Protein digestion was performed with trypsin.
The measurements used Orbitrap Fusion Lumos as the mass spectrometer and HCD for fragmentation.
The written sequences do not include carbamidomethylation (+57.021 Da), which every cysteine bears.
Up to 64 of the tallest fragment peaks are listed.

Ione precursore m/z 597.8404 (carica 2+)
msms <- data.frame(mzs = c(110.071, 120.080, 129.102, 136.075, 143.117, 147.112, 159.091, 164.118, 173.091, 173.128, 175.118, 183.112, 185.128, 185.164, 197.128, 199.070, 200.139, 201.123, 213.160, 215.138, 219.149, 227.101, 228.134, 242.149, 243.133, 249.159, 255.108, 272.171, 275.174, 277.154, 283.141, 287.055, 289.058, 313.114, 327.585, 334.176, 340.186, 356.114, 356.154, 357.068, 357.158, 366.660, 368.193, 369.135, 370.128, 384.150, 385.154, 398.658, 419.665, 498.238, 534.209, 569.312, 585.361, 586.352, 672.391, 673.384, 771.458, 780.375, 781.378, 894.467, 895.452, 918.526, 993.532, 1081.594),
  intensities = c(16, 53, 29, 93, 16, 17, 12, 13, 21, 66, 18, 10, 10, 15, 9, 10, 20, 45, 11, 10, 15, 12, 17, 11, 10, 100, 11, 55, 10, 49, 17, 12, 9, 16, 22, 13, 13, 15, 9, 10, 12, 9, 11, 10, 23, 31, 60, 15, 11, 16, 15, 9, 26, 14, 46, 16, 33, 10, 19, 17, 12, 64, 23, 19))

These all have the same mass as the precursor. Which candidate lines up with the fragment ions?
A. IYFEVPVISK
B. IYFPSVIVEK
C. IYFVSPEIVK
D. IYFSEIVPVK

The answer is IYFVSPEIVK, option C. The b and y ions that match come to 5 for A, 5 for B, 7 for C and 5 for D.

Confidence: 99%
Explained peaks:
  147.112 y1
  585.361 y5
  672.391 y6
  771.458 y7
  918.526 y8
  1081.594 y9
  277.154 b2
  129.102 y1-H2O
  249.159 a2
  334.176 int FVS
  340.186 int PEI
  120.080 immonium F
  136.075 immonium Y